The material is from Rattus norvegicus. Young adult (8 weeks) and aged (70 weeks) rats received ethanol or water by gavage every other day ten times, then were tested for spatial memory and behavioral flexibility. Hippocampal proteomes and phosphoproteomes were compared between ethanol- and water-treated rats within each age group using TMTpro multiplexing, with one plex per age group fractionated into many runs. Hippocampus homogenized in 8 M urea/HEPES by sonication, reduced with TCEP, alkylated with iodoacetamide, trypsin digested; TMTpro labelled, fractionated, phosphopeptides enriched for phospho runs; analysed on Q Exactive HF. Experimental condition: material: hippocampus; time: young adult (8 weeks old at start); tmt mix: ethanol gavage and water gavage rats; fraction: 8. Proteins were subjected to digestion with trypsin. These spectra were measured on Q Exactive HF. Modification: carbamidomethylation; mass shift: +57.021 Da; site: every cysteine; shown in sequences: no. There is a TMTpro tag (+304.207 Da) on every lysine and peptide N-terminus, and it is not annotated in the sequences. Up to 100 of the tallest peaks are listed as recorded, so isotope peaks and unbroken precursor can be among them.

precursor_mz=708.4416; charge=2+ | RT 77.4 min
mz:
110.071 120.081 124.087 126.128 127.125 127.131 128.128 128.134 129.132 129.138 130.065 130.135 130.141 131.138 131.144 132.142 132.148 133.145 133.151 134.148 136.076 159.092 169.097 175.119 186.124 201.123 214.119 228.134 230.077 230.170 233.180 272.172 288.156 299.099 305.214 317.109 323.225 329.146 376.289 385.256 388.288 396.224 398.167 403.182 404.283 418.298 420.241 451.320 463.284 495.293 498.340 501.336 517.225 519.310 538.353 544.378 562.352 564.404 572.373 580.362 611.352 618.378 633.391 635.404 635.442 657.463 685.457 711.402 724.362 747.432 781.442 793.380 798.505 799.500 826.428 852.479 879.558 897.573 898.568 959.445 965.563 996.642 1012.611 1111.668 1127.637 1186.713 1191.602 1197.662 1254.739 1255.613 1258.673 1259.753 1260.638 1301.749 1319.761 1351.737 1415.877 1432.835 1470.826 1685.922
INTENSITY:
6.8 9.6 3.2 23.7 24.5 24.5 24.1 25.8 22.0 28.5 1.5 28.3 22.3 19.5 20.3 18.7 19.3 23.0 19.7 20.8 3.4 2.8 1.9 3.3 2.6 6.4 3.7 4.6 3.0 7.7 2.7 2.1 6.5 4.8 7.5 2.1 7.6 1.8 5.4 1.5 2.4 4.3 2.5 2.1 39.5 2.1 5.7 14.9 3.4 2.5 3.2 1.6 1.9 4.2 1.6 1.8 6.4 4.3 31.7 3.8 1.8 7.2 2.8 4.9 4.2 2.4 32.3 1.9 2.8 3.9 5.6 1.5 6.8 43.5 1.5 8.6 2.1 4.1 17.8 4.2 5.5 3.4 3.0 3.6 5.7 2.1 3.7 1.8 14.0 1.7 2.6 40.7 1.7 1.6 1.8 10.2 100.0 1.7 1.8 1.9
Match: DVVYALK, probability 90%
Elemental formula: C54[13C]14H112N10[15N]4O17 | Monoisotopic mass: 1414.8681 Da | Cleavages seen: 6 of 6 | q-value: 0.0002 | Protein's organism: Rattus norvegicus | Precursor neutral mass: 1414.869 Da | Residues whose order the peaks leave open: none
Explained peaks: {"126.13": "reporter", "127.13": "reporter", "127.13": "reporter", "128.13": "reporter", "128.13": "reporter", "129.13": "reporter", "129.14": "reporter", "130.14": "reporter", "130.14": "reporter", "131.14": "reporter", "131.14": "reporter", "132.14": "reporter", "132.15": "reporter", "133.15": "reporter", "133.15": "reporter", "134.15": "reporter", "136.08": "Imm-Y", "305.21": "intact tag", "420.24": "b1", "451.32": "y1", "519.31": "b2", "564.40": "y2", "618.38": "b3", "635.44": "y3", "781.44": "b4", "798.51": "y4", "852.48": "b5", "897.57": "y5", "965.56": "b6", "996.64": "y6", "1415.88": "precursor"}